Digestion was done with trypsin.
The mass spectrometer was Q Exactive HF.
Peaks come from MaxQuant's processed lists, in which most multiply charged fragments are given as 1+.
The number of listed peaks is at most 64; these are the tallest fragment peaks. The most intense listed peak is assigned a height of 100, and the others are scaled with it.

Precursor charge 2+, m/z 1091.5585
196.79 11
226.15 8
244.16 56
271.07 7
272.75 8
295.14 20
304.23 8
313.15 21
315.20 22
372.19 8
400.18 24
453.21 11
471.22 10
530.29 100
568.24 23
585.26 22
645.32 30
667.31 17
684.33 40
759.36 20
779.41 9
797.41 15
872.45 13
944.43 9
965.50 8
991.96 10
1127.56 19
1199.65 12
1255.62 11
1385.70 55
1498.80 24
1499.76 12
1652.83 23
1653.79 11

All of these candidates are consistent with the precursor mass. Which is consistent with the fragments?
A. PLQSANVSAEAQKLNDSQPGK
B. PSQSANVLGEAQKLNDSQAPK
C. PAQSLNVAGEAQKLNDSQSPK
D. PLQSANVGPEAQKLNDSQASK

Candidate B.

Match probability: 99%
Fragment matches: y5 = 530.29 | y2 = 244.16 | y13 = 1385.70 | b7 = 684.33 | y6 = 645.32 | y14 = 1498.80 | b4 = 400.18 | b6-NH3 = 568.24 | b16 = 1652.83 | y3 = 315.20 | b6 = 585.26 | b3 = 313.15 | b3-H2O = 295.14 | y7 = 759.36 | b7-NH3 = 667.31 | b8 = 797.41 | y8 = 872.45 | y11 = 1199.65 | b5-H2O = 453.21 | b5 = 471.22 | b8-H2O = 779.41 | y2-H2O = 226.15 | a4 = 372.19